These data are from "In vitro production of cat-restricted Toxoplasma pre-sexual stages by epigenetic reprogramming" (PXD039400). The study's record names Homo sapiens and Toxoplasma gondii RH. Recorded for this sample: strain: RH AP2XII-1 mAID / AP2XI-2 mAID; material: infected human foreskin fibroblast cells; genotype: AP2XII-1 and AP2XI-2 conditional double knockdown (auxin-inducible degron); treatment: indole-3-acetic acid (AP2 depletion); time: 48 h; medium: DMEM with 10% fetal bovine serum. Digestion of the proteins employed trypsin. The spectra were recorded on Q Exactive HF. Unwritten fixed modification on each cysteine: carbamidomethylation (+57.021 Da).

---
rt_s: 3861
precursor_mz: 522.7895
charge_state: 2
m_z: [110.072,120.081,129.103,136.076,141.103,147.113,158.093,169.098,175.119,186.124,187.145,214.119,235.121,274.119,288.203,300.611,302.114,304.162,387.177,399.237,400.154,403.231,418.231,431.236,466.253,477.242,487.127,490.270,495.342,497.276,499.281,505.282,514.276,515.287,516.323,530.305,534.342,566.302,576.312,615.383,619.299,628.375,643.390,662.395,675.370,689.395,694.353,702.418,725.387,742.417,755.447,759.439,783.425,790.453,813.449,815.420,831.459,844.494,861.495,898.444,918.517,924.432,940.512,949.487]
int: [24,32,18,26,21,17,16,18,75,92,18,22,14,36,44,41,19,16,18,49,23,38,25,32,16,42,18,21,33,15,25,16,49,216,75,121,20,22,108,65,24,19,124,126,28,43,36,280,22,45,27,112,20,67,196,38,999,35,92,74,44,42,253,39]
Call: NVESVLVER [very high, 99%]
Modified residues: none
Mass error: +3.2 ppm
Matched intensity: 42%
Cleavages seen: 6 of 8
Organism: Toxoplasma gondii
Observed mass: 1043.564 Da
Stretches of unproven order: N1-V2, V5-L6
Assignments:
mz,ion
175.119,y1
304.162,y2
403.231,y3
615.383,y5
702.418,y6
831.459,y7
214.119,b2
158.093,y1-NH3
813.449,y7-H2O
186.124,a2
514.276,p-NH3^2